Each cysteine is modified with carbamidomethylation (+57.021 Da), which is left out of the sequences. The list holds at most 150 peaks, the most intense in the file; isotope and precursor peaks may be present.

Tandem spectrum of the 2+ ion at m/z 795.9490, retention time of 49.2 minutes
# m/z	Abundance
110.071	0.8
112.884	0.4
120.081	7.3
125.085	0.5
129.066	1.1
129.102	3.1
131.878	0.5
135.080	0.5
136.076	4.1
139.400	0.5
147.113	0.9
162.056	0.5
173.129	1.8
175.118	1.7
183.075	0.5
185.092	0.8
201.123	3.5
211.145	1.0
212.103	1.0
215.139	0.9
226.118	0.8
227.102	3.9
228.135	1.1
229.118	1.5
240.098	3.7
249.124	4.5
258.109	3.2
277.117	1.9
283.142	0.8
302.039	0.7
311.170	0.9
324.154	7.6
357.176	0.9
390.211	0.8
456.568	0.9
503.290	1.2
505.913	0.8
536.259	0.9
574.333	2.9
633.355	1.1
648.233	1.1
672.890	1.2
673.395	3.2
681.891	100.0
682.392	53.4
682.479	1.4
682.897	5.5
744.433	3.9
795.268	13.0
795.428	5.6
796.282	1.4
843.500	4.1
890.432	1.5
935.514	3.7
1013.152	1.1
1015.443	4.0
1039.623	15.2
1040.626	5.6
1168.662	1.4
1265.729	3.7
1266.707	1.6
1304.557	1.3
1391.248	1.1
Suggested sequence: VEPPEPVVAVALGASR
How sure: 99%
Formula: C71H119N19O22; Protein match: Mucosal addressin cell adhesion molecule 1 (MADCAM1, Q13477); Location: 28-43; Measured neutral mass: 1589.883 Da; Order not shown by the fragments: V1-E2, P6-V7, G13-S15
Annotation:
129.066 → internal GA
175.118 → y1+
201.123 → a2+
227.102 → internal EP
229.118 → b2+
324.154 → internal EPP
390.211 → y4+
503.290 → y5+
574.333 → y6+
633.355 → y13++
672.890 → y14-H2O++
673.395 → y7+
681.891 → y14++
682.392 → y14++ iso1
682.897 → y14++ iso2
744.433 → y8+
843.500 → y9+
1039.623 → y11+
1040.626 → y11+ iso1
1168.662 → y12+
1265.729 → y13+

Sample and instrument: Sample from Homo sapiens. Fragmentation mode: HCD.